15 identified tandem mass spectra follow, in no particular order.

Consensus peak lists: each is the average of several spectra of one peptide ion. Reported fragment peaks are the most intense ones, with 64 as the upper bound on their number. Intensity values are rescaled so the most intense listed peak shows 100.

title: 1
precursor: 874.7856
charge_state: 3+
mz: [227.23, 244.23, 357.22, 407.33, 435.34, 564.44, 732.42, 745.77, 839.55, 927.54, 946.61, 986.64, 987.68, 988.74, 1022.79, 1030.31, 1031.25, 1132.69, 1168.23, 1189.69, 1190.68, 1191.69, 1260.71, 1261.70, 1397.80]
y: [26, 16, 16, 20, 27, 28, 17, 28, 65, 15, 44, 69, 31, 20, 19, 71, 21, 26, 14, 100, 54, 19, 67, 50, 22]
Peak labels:
m/z 1189.69: y11
m/z 1030.31: y20++
m/z 986.64: y19++
m/z 1260.71: y12
m/z 1190.68: y11 M+1
m/z 1261.70: y12 M+1
m/z 946.61: y9
m/z 745.77: b15++
m/z 564.44: b5
m/z 435.34: b4
m/z 1132.69: y10
m/z 227.23: b2
m/z 1397.80: y13
m/z 407.33: a4
m/z 1022.79: b20-H2O++
m/z 732.42: b7-H2O
m/z 244.23: y2-H2O
Match: LLAHESVGGFLTHAGWNSIAEGLSR
Certainty: probable, 90%
Could also be: none in contention

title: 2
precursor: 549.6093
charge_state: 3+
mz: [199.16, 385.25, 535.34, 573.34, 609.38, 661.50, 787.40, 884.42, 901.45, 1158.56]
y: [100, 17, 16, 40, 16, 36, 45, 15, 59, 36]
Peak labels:
m/z 199.16: a2
m/z 901.45: y8
m/z 787.40: y7
m/z 661.50: y12++
m/z 1158.56: y11
m/z 385.25: y7-H2O++
m/z 884.42: y8-NH3
Match: LLVYGSLNSDGESHR
Certainty: probable, 90%
Could also be: none in contention

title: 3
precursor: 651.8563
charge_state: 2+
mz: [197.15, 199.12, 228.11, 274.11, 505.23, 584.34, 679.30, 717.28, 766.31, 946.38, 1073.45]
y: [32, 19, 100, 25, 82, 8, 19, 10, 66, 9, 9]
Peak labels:
m/z 228.11: b2
m/z 505.23: y4
m/z 766.31: y7
m/z 679.30: y6
Match: NLLPVSSSPNFK
Certainty: probable, 90%
Could also be: none in contention

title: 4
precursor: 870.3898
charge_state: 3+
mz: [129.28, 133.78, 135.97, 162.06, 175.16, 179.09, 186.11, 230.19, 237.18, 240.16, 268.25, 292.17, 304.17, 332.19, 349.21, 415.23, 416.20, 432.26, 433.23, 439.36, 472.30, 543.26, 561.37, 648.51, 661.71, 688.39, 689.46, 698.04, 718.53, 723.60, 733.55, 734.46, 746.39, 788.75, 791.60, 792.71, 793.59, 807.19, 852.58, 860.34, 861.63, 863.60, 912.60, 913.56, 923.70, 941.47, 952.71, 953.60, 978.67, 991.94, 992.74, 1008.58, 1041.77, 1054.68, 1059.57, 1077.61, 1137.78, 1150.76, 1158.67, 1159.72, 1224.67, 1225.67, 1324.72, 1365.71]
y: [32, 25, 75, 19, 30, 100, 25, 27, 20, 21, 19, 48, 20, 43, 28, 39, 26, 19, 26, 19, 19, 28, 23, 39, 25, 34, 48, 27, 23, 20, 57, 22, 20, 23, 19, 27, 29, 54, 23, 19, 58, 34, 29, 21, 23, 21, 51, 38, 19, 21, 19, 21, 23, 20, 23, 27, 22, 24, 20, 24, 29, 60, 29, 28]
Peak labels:
m/z 179.09: y1
m/z 135.97: Imm-Y
m/z 952.71: y16++
m/z 292.17: y2
m/z 332.19: b3-NH3
m/z 648.51: y11-H2O++ or b11++
m/z 688.39: b6-H2O
m/z 175.16: b3++
m/z 1365.71: b12-H2O
m/z 349.21: b3
m/z 433.23: b4-NH3
m/z 186.11: b2
m/z 1150.76: b20-H2O++
m/z 1159.72: b20++
m/z 991.94: b17-H2O++
m/z 746.39: y6
m/z 432.26: b4-H2O
m/z 439.36: y3
m/z 860.34: b8
Match: QGYTQQPGLYC(+57.02)SDEHVHVAFIC(+57.02)
Certainty: probable, 90%
Could also be: none in contention

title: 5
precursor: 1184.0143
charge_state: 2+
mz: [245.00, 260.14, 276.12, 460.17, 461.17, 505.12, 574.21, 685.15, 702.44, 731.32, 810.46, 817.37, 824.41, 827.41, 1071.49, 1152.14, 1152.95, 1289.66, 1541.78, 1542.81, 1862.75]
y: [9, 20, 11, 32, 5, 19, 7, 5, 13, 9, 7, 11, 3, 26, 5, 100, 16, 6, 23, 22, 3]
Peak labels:
m/z 460.17: y4
m/z 260.14: y2
m/z 505.12: b4
m/z 702.44: y6
m/z 276.12: b2
m/z 817.37: y7
m/z 731.32: b6
m/z 574.21: a5
m/z 1289.66: y11
m/z 461.17: y4 M+1
m/z 1862.75: y16
m/z 824.41: b14-H2O++
Match: M(+15.99)KDNPEAM(+15.99)EEDEVDEIAEIK
Certainty: probable, 90%
Could also be: none in contention

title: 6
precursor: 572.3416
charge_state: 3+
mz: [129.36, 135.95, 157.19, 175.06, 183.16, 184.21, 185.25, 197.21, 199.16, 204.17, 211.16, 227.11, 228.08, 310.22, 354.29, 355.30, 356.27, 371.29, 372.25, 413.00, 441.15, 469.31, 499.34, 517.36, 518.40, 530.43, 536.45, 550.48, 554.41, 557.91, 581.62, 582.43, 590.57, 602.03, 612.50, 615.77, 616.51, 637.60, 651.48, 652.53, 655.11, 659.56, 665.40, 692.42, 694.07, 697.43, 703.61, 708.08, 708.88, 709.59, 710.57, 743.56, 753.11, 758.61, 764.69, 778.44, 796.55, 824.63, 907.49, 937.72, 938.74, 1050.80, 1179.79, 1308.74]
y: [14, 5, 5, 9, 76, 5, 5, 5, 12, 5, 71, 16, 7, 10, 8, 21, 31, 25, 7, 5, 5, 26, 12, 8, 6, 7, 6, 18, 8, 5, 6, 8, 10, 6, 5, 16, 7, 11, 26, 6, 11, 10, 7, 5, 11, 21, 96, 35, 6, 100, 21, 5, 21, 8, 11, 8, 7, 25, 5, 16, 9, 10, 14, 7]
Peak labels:
m/z 709.59: y6
m/z 703.61: y12++
m/z 183.16: a2
m/z 211.16: b2
m/z 469.31: y8++ or y12+++
m/z 824.63: y7
m/z 371.29: y3
m/z 355.30: y6++
m/z 710.57: y6 M+1
m/z 753.11: y13++
m/z 937.72: y8
m/z 1179.79: y10
m/z 499.34: y4
m/z 655.11: y11++
m/z 1050.80: y9
m/z 590.57: y10++
m/z 310.22: b3
m/z 175.06: y1
m/z 938.74: y8 M+1
m/z 778.44: b7
m/z 354.29: y3-NH3
m/z 665.40: b6
m/z 1308.74: y11
m/z 372.25: y3 M+1
m/z 536.45: b5
m/z 581.62: y10-H2O++
m/z 413.00: y7++
m/z 692.42: y6-NH3
m/z 612.50: y5
m/z 157.19: y1-H2O
Match: PIVPEELLDPLKPVR
Certainty: confident, 99%
Could also be: none in contention

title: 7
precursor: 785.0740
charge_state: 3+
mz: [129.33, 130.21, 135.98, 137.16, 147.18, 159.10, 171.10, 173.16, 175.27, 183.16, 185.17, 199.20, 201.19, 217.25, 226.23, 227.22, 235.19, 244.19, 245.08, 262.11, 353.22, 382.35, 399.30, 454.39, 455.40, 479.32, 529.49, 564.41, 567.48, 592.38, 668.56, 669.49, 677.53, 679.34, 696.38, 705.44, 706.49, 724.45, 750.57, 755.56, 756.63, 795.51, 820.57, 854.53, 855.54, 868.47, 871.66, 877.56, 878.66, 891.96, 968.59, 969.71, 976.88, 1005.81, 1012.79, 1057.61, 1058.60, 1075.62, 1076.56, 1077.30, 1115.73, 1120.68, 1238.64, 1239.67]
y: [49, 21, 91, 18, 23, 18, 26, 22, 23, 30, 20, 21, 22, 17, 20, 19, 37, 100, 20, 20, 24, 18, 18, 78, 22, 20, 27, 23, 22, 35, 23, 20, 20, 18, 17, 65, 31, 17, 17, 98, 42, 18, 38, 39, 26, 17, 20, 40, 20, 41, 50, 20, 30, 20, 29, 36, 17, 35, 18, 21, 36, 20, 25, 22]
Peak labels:
m/z 244.19: y2
m/z 755.56: y7
m/z 135.98: Imm-Y
m/z 454.39: y4
m/z 705.44: b6
m/z 968.59: y9
m/z 756.63: y7 M+1
m/z 877.56: b8
m/z 854.53: y8
m/z 820.57: b7
m/z 235.19: b2
m/z 1115.73: y10
m/z 1057.61: b10-H2O
m/z 592.38: b5
m/z 1075.62: b10
m/z 706.49: b6 M+1
m/z 529.49: b10-H2O++
m/z 855.54: y8 M+1
m/z 1238.64: b11
m/z 353.22: b6++
m/z 147.18: y1
m/z 668.56: y6
m/z 567.48: y5
m/z 1239.67: b11 M+1
m/z 455.40: y4 M+1
m/z 878.66: b8 M+1
m/z 226.23: y2-H2O
m/z 479.32: b4
m/z 969.71: y9 M+1
m/z 1076.56: b10 M+1
m/z 217.25: b2-H2O
m/z 750.57: b13++
m/z 1058.60: b10-H2O M+1
Match: PHEDLLN(+0.98)GPTYFNVSTLPLPK
Certainty: confident, 99%
Could also be: none in contention

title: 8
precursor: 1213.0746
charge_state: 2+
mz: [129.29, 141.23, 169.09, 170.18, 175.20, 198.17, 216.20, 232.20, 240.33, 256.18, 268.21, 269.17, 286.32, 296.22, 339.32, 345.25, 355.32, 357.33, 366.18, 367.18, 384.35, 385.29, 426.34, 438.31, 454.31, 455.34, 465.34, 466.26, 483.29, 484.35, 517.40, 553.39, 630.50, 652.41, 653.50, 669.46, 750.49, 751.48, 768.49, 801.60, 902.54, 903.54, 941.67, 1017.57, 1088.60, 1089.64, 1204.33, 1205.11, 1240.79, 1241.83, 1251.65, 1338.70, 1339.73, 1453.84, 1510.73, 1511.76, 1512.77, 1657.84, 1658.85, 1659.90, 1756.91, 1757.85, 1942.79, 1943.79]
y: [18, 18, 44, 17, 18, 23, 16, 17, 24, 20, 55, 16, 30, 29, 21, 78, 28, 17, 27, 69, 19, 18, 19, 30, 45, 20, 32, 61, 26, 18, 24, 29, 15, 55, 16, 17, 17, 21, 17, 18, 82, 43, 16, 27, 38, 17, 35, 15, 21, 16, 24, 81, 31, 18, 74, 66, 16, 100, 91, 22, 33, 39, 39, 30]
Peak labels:
m/z 1657.84: y16
m/z 1658.85: y16 M+1
m/z 902.54: y9
m/z 1338.70: y13
m/z 345.25: y3
m/z 1510.73: y15
m/z 367.18: b4-NH3
m/z 1511.76: y15 M+1
m/z 466.26: b5-NH3
m/z 652.41: b6-NH3
m/z 903.54: y9 M+1
m/z 1757.85: y17 M+1
m/z 1942.79: y18
m/z 1088.60: y11
m/z 1204.33: p-H2O++
m/z 1756.91: y17
m/z 465.34: b5-H2O
m/z 1339.73: y13 M+1
m/z 1943.79: y18 M+1
m/z 296.22: b3-NH3
m/z 366.18: b4-H2O
m/z 1017.57: y10
m/z 483.29: b5
m/z 517.40: y5
m/z 1251.65: y12
m/z 198.17: b2-H2O
m/z 751.48: b7-NH3
m/z 384.35: b4
m/z 175.20: y1
m/z 801.60: y8
m/z 1453.84: y14
m/z 768.49: b7
m/z 1089.64: y11 M+1
m/z 232.20: y2
m/z 669.46: b6
m/z 750.49: b7-H2O
m/z 653.50: b6-NH3 M+1
m/z 216.20: b2
m/z 630.50: y6
Match: QSPAVWVFGDSYADTGNLGDLGR
Certainty: confident, 99%
Could also be: none in contention

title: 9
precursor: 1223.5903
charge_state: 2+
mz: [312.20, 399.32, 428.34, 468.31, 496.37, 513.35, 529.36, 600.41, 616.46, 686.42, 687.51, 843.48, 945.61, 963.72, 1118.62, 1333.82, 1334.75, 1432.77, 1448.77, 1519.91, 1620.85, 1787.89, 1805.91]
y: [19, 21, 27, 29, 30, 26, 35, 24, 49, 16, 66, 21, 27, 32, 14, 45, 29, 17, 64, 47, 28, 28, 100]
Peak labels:
m/z 687.51: y6
m/z 1448.77: y12
m/z 616.46: y5
m/z 1519.91: y13
m/z 1333.82: y11
m/z 496.37: b5-NH3
m/z 1334.75: y11 M+1
m/z 1787.89: y16-NH3
m/z 1620.85: y14
m/z 945.61: y8-NH3
m/z 513.35: b5
m/z 399.32: b4
Match: LAVDNEPSTADQQDQFAENLIK
Certainty: probable, 90%
Could also be: none in contention

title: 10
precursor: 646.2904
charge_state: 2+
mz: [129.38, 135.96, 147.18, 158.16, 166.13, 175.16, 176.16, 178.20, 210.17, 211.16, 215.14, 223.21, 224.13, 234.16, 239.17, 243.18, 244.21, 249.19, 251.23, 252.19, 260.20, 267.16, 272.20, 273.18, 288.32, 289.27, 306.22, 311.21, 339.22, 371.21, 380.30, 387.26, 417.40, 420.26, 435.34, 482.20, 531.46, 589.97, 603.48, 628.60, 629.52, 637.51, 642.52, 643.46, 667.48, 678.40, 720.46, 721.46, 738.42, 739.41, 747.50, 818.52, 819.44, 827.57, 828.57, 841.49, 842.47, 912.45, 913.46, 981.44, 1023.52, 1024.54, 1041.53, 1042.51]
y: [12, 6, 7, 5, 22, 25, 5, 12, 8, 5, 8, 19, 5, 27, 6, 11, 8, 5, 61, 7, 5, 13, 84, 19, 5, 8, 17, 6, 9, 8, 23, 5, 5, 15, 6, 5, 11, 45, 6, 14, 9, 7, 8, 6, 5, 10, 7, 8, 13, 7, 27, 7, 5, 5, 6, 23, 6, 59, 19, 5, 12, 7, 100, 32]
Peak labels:
m/z 1041.53: y8
m/z 251.23: b2
m/z 912.45: y7
m/z 589.97: y9++
m/z 1042.51: y8 M+1
m/z 234.16: b2-NH3
m/z 175.16: y1
m/z 841.49: y6
m/z 380.30: b3
m/z 913.46: y7 M+1
m/z 223.21: a2
m/z 306.22: y2
m/z 1023.52: y8-H2O
m/z 678.40: y5
m/z 289.27: y2-NH3
m/z 637.51: p-H2O++
m/z 435.34: y3
m/z 842.47: y6 M+1
m/z 158.16: y1-NH3
Match: LHEAYNEEMR
Certainty: confident, 99%
Could also be: none in contention

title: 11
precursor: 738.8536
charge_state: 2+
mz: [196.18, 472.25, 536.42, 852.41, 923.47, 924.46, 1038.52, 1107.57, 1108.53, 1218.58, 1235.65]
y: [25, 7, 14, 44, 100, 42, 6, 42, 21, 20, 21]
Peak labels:
m/z 923.47: y8
m/z 852.41: y7
m/z 924.46: y8 M+1
m/z 1107.57: y10
m/z 1108.53: y10 M+1
m/z 1235.65: y11
m/z 1218.58: y11-NH3
m/z 536.42: b5-H2O
Match: QLQAIATDEMDNK
Certainty: probable, 90%
Could also be: none in contention

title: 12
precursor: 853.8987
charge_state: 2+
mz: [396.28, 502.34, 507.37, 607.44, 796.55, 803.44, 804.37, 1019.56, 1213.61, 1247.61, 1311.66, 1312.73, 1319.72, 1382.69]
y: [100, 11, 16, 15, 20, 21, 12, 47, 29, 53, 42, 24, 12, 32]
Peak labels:
m/z 396.28: b4
m/z 1311.66: y12
m/z 1382.69: y13
m/z 1312.73: y12 M+1
m/z 796.55: y7 or y15-H2O++
m/z 507.37: y4
m/z 607.44: b6-NH3
Match: PNLAVETDASDSNVM(+15.99)K
Certainty: probable, 90%
Could also be: none in contention

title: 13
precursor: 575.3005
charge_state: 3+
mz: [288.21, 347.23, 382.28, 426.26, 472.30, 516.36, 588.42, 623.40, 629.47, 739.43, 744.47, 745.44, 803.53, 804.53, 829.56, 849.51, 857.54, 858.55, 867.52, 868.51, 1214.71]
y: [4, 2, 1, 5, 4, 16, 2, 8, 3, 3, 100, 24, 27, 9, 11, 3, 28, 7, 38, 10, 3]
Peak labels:
m/z 744.47: b6
m/z 867.52: y7
m/z 857.54: b7
m/z 745.44: b6 M+1
m/z 516.36: b4
m/z 829.56: a7
m/z 868.51: y7 M+1
m/z 623.40: y5
m/z 858.55: b7 M+1
m/z 288.21: b2
m/z 849.51: y7-H2O
m/z 1214.71: b10
Match: MREVVELPM(+15.99)LHPEK
Certainty: probable, 90%
Could also be: none in contention

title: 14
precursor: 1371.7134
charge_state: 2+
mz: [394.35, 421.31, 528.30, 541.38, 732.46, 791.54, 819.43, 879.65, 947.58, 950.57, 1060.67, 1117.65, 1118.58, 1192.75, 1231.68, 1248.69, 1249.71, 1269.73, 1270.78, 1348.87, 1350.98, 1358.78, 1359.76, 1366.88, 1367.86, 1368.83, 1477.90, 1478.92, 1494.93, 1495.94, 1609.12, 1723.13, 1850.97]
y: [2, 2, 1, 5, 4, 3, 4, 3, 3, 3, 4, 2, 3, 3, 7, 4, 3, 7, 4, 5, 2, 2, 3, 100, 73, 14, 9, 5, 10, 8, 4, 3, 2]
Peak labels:
m/z 1366.88: y12
m/z 1367.86: y12 M+1
m/z 1494.93: y13
m/z 1477.90: y13-NH3
m/z 1495.94: y13 M+1
m/z 1231.68: b11-NH3
m/z 1269.73: y11
m/z 1478.92: y13-NH3 M+1
m/z 541.38: b5
m/z 732.46: y6
m/z 1270.78: y11 M+1
m/z 1248.69: b11
m/z 1249.71: b11 M+1
m/z 1359.76: b12-NH3
m/z 791.54: b7
m/z 1118.58: b10-NH3
m/z 1358.78: b12-H2O
m/z 1117.65: b10-H2O
m/z 394.35: b4-H2O
Match: QAVIEYSTENLQPPILTIEDAIER
Certainty: probable, 90%
Could also be: none in contention

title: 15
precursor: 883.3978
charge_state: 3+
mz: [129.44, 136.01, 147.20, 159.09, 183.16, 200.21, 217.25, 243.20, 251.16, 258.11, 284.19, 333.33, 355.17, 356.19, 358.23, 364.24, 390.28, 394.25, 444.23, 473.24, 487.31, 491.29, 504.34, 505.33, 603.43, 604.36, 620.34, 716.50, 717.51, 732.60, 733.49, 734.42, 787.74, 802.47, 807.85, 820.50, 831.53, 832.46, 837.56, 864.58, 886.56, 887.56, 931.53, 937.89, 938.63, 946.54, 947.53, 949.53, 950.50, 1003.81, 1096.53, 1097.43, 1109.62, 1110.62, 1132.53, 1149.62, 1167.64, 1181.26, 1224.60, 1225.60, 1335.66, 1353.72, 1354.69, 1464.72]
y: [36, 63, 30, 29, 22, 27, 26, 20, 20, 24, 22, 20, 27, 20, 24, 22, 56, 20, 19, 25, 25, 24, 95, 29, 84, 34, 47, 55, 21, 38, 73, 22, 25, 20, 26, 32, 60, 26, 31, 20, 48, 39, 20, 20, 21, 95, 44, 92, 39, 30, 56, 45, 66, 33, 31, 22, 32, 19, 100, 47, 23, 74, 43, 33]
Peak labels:
m/z 1224.60: y10
m/z 504.34: y4
m/z 946.54: y8
m/z 949.53: b8
m/z 603.43: y5
m/z 1353.72: y11
m/z 733.49: b6
m/z 1109.62: y9
m/z 136.01: Imm-Y
m/z 831.53: y7
m/z 1096.53: b9
m/z 390.28: y3
m/z 716.50: y6
m/z 620.34: b5
m/z 1225.60: y10 M+1
m/z 1097.43: b9 M+1
m/z 947.53: y8 M+1
m/z 1354.69: y11 M+1
m/z 950.50: b8 M+1
m/z 604.36: y5 M+1
m/z 1110.62: y9 M+1
m/z 820.50: b7
m/z 1167.64: b10
m/z 147.20: y1
m/z 505.33: y4 M+1
m/z 159.09: Imm-W
m/z 832.46: y7 M+1
m/z 473.24: b4
m/z 487.31: y4-NH3
m/z 358.23: b3
m/z 1335.66: y11-H2O
m/z 734.42: b6 M+1
m/z 1149.62: b10-H2O or b20-H2O++
m/z 717.51: y6 M+1
m/z 243.20: b2
m/z 931.53: b8-H2O
m/z 802.47: b7-H2O
m/z 333.33: y2
Match: NKDDFLSEFAQEDYDDIVNGWK
Certainty: confident, 99%
Could also be: none in contention

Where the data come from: Organism of origin: Zea mays. The spectra were recorded with HCD fragmentation. Low-resolution MS/MS; allow 0.5 m/z on fragment masses.